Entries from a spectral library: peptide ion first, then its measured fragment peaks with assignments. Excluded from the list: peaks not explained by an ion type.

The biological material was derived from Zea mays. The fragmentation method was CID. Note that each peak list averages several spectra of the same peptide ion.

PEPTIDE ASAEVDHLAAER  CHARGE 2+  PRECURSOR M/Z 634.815
(359.160,30) (b4)
(387.188,21) (SAEV internal)
(406.199,41) (y7++)
(446.227,75) (y4)
(520.251,19) (y9++)
(555.771,58) (y10++)
(559.310,48) (y5)
(573.244,26) (b6)
(590.784,22) (y11-NH3++)
(599.284,62) (y11++)
(626.297,38) (precursor-NH3++)
(696.363,65) (y6)
(811.402,91) (y7)
(823.403,25) (b8)
(910.459,100) (y8)
(1039.504,42) (y9)
(1110.528,26) (y10)
(1197.571,21) (y11)
Estimated confidence: 99%

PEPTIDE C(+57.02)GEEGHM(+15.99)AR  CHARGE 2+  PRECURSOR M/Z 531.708
(347.097,46) (b3)
(393.185,28) (y3)
(414.171,12) (y7-H2O++)
(466.241,19) (y4-CH4SO)
(499.701,87) (precursor-CH4SO++)
(522.694,42) (precursor-H2O++)
(523.187,68) (precursor-NH3++)
(523.265,46) (y5-CH4SO)
(587.262,100) (y5)
(652.302,63) (y6-CH4SO)
(716.304,78) (y6)
(781.348,36) (y7-CH4SO)
(838.366,59) (y8-CH4SO)
(845.343,30) (y7)
(902.367,34) (y8)
Estimated confidence: 99%